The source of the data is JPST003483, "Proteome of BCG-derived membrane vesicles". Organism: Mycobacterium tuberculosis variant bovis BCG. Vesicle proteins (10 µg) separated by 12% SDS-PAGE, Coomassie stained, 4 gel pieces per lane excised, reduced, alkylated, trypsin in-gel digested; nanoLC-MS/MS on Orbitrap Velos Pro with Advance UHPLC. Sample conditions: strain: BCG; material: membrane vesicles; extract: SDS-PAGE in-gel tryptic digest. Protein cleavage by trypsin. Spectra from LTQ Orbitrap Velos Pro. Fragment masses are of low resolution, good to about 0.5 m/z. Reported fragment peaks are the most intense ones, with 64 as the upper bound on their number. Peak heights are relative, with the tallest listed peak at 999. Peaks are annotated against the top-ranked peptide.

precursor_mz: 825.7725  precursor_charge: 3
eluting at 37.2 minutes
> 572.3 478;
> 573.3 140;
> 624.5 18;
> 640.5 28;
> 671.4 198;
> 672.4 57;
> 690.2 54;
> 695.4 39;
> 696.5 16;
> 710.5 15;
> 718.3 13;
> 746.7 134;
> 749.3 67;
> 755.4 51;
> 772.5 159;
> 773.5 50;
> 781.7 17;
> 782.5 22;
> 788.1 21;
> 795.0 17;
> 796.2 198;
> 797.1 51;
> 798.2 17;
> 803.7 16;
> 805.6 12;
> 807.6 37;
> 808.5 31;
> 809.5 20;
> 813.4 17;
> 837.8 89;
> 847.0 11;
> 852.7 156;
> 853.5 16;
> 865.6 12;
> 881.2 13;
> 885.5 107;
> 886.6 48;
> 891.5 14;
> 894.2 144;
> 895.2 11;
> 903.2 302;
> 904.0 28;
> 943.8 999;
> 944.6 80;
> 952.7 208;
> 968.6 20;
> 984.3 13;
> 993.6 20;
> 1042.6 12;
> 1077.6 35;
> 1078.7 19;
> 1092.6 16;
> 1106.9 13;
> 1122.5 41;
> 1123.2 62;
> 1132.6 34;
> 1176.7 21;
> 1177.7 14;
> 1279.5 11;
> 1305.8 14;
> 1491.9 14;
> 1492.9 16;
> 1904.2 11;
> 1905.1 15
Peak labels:
y5+: 572.3
y6+: 671.4
y7+: 772.5
y8+: 885.5
y14++: 749.3
b7+: 695.4
b11+: 1077.6
b12+: 1176.7
b15++: 746.7
b16++: 796.2
b17++: 852.7
b18++: 903.2
b19++: 952.7
b22++: 1122.5
y7-NH3+: 755.4
b18-H2O++: 894.2
b19-H2O++: 943.8
y5+ M+1: 573.3
y6+ M+1: 672.4
b7+ M+1: 696.5
y7+ M+1: 773.5
y8+ M+1: 886.6
b11+ M+1: 1078.7
b12+ M+1: 1177.7
Potential peptides:
1) LVPADQAPDAVVEEGVITVPGWGR (prob. 90%)
Modified residues: none
Formula: C111H175N29O35
Monoisotopic mass: 2474.2805 Da
Precursor mass error: +6.1 ppm
Intensity explained: 79%
Cleavages seen: 10 of 23
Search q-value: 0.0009
Source protein: Probable arabinosyltransferase A (embA, P9WNL9)
Location: 1063-1086